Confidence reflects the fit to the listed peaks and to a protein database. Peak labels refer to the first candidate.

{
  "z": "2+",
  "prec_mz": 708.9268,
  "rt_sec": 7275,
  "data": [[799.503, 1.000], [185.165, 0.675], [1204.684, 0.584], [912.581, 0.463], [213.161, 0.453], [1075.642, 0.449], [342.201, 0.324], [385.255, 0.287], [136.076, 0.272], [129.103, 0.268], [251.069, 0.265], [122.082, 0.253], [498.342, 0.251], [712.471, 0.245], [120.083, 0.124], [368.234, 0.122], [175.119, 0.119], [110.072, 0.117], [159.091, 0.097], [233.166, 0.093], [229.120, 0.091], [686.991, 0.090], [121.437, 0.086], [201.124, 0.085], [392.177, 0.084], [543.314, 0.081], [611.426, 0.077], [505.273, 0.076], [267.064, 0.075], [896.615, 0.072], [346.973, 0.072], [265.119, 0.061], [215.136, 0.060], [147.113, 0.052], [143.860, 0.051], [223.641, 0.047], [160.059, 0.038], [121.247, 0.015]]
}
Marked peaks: 799.503 (y7), 185.165 (a2), 1204.684 (y10), 912.581 (y8), 213.161 (b2), 1075.642 (y9), 342.201 (b3), 385.255 (y3), 136.076 (Imm-Y), 498.342 (y4), 712.471 (y6), 368.234 (y3-NH3), 175.119 (y1), 229.120 (int VE), 201.124 (int LS), 611.426 (y5), 505.273 (b4)
Likeliest peptide: LVEYLSTILPIR - very high
PTMs: none
Monoisotopic mass: 1415.8388 Da
Error: +0.2 ppm
Explained intensity: 73%
Backbone bonds with an ion: 9 of 11
Residues the ladder does not order: L1-V2, P10-I11

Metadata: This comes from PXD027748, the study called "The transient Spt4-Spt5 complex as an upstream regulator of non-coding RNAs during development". Species of origin: Paramecium tetraurelia. Sample conditions: material: whole-cell extract; time: beginning of sexual cycle (meiosis); medium: WGP medium, then starved; extract: anti-FLAG immunoprecipitate. Enzyme: trypsin. Instrument for these spectra: Q Exactive.